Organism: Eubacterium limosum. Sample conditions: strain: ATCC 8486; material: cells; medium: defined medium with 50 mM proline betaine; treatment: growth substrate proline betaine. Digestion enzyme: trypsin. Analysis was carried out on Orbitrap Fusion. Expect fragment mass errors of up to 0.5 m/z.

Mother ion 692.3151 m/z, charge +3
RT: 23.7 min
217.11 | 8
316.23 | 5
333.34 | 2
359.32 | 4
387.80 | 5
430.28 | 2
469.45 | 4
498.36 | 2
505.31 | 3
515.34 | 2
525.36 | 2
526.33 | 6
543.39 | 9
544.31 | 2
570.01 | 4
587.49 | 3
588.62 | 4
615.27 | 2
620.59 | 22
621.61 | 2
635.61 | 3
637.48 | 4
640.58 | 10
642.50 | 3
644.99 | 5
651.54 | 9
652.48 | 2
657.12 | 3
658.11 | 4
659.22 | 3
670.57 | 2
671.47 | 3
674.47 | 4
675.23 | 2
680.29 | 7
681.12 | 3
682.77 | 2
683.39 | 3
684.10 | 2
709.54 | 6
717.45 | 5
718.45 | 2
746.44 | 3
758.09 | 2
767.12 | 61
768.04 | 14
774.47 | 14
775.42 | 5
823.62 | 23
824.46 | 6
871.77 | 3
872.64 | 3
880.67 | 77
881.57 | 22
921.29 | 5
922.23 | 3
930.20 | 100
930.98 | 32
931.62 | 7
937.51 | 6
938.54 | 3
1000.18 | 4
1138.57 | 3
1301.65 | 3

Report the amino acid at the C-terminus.
R (arginine).

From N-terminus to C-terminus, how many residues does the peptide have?
19 residues.

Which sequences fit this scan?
{"SEVNIDEDHVYGPDTAGTR": "confident, 99%"}

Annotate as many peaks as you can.
y3 333.34, y5 505.31, y7 717.45, y7++ 359.32, y8 774.47, y8++ 387.80, y9 937.51, y9++ 469.45, y12++ 644.99, y13++ 709.54, y14++ 767.12, y15++ 823.62, y16++ 880.67, y17++ 930.20, y17+++ 620.59, b2 217.11, b4 430.28, b5 543.39, b10 1138.57, b10++ 570.01, b11 1301.65, b11++ 651.54, b5-H2O 525.36, b5-NH3 526.33, b5 13C 544.31, y7 13C 718.45, y8 13C 775.42, y9 13C 938.54